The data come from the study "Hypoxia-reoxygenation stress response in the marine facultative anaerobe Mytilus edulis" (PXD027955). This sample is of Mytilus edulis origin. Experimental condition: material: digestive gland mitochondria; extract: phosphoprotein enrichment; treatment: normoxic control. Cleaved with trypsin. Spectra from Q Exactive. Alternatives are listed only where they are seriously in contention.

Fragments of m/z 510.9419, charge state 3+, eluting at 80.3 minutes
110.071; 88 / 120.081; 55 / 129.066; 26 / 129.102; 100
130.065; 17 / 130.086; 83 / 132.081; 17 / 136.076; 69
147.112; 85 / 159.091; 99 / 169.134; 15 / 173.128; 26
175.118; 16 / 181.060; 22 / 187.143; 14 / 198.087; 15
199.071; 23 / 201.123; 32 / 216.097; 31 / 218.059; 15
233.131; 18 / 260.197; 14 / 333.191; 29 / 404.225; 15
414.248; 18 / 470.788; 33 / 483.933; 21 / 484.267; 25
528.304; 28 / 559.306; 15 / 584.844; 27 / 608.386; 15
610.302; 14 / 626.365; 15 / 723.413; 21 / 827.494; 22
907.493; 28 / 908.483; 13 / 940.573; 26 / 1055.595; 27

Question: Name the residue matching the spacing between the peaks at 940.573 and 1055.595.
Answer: The interval measures 115.022 and matches aspartate (D), residue mass 115.027.

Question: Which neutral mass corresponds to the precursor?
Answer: 1529.804 Da, i.e. (m/z − 1.00728) × 3.

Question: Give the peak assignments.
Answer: 147.11 y1 +K; 333.19 y2 +W; 404.23 y3 +A; 827.49 y7; 414.25 y7^2+; 940.57 y8 +L; 470.79 y8^2+; 1055.60 y9 +D; 528.30 y9^2+; 584.84 y10^2+ +L; 216.10 b2 +TN; 129.10 y1-H2O; 130.09 y1-NH3; 198.09 b2-H2O; 199.07 b2-NH3; 159.09 Imm-W

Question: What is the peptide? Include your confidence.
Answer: TNM[Oxidation]LDLGRPIAWK, high, 99%

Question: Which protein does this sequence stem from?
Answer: HLCS (MEDL_61781, A0A8S3V5V8), residues 131 to 143.

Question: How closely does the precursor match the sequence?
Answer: Theory gives m/z 510.9414; the error is then +0.9 ppm.

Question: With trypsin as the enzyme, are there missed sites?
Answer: None present.